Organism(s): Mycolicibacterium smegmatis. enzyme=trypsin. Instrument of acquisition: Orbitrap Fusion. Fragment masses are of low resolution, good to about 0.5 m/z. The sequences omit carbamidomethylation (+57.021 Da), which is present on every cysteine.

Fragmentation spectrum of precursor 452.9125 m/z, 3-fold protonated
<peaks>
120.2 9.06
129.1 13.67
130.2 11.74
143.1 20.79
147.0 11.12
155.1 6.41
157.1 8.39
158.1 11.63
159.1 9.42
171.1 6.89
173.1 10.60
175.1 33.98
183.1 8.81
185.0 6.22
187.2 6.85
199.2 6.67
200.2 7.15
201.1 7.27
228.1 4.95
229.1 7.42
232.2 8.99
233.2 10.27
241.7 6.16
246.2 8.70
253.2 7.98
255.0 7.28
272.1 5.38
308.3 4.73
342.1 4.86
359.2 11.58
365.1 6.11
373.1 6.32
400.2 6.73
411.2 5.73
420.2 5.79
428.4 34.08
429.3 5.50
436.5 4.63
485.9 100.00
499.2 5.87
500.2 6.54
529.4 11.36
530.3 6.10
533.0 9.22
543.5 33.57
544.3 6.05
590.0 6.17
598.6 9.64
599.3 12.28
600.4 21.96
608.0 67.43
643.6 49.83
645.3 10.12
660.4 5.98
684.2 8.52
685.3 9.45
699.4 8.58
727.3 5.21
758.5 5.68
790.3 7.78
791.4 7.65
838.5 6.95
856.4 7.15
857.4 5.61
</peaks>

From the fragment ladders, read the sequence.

The precursor's neutral mass is 1355.716 Da, given m/z 452.9125 and charge 3+.

y series, C-terminal end first, starting from the mass of water plus a proton (19.018):
y1 175.1: +156.1 = R
y2 246.2: +71.1 = A
y3 359.2: +113.0 = L/I
y5 529.4: +170.2 = a mass that would fit A + V, or G + L/I
y6 600.4: +71.0 = A
y7 699.4: +99.0 = V
The gap from the last y ion to the whole peptide (MH+) is 657.3, which corresponds to a gap, not read here

b-ion series, N-terminus onward, starting at 1.007 (a proton):
b2 143.1: +142.1 = a gap consistent with A + A
b3 272.1: +129.0 = E

Between the cleavages of b 272.1 and y 699.4, by the precursor mass: 386.2 = a gap, not read here

The steps fix (142.1 Da)E(386.2 Da)VA(170.2 Da)LAR, where a mass stands for residues that they leave open. Mass does not tell L from I, so L stands for either.

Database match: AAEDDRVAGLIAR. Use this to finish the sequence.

The gap of 142.1 is AA, calculated 142.074.
The gap of 386.2 is DDR, calculated 386.155.
The gap of 170.2 is GL, calculated 170.106.
Peptide mass: 1355.716 Da (calculated).

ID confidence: confident, 99%
Peak labels: b2 (143.1), y1-H2O (157.1), y1-NH3 (158.1), y1 (175.1), y2-H2O (228.1), y2-NH3 (229.1), y2 (246.2), b3 (272.1), y3 (359.2), y8++ (428.4), y9++ (485.9), y5 (529.4), y10++ (543.5), y6 (600.4), y11++ (608.0), y12++ (643.6), y7 (699.4), y8-NH3 (838.5)